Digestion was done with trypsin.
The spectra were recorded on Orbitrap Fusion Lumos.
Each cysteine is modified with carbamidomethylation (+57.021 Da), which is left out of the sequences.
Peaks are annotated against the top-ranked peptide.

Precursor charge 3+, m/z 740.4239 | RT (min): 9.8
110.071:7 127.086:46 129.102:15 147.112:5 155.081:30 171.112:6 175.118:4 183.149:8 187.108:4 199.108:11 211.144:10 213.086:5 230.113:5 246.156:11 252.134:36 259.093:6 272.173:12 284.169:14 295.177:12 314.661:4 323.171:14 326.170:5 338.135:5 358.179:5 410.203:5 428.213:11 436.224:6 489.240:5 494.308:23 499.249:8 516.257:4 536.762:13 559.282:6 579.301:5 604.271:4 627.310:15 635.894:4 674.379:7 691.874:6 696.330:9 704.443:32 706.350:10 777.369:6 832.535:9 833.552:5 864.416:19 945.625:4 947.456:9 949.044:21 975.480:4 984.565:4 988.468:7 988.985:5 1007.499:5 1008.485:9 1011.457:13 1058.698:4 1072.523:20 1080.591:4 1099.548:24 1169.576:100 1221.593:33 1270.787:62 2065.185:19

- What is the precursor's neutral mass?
  2218.250 Da, i.e. (m/z − 1.00728) × 3.

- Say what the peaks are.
  147.112,y1 +K
284.169,y2 +H
494.308,y4 +PL
704.443,y6 +PL
832.535,y7 +K
945.625,y8 +I
1058.698,y9 +L
1270.787,y11 +PD
635.894,y11++
949.044,y17++
984.565,y18++ +A
2065.185,y19 +P
155.081,b2 +GP
252.134,b3 +P
323.171,b4 +A
129.102,y1-H2O
127.086,a2
295.177,a4
326.170,int PDL
428.213,int PTTQ
499.249,int PTTQA
627.310,int PTTQAQ
110.071,immonium H

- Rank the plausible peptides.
  1) GPPAPTTQAQPDLIKPLPLHK [near certain, 99%]

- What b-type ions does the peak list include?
  b2, b3 and b4.

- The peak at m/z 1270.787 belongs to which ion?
  That peak, m/z 1270.787, is y11: the last 11 residues (PDLIKPLPLHK), charge 1+.

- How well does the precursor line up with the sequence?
  Theoretical m/z = 740.4231, thus error = +1.1 ppm.